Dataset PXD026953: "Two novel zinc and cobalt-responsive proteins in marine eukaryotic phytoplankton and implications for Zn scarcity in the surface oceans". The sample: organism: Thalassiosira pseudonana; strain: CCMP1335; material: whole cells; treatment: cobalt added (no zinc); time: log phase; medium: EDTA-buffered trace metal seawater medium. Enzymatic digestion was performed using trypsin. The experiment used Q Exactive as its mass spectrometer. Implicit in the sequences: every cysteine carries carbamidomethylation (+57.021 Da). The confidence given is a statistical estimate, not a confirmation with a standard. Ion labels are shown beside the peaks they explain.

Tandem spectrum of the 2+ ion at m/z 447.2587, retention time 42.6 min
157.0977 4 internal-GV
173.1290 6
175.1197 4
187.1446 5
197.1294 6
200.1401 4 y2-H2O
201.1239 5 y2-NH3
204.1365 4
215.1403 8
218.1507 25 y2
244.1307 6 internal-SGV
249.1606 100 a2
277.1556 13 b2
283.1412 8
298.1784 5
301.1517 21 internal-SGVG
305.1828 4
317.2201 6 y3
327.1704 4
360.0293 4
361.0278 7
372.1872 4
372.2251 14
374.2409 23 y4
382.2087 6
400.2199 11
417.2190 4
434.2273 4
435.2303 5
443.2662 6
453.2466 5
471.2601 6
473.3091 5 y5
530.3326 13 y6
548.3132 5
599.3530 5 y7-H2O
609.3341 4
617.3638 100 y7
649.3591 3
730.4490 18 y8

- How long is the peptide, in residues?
  9 residues.

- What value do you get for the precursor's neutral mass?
  Neutral mass: 892.503 Da; formula: (m/z − 1.00728) × 2.

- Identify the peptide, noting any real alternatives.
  {"YLSGVGVAK": "99%"}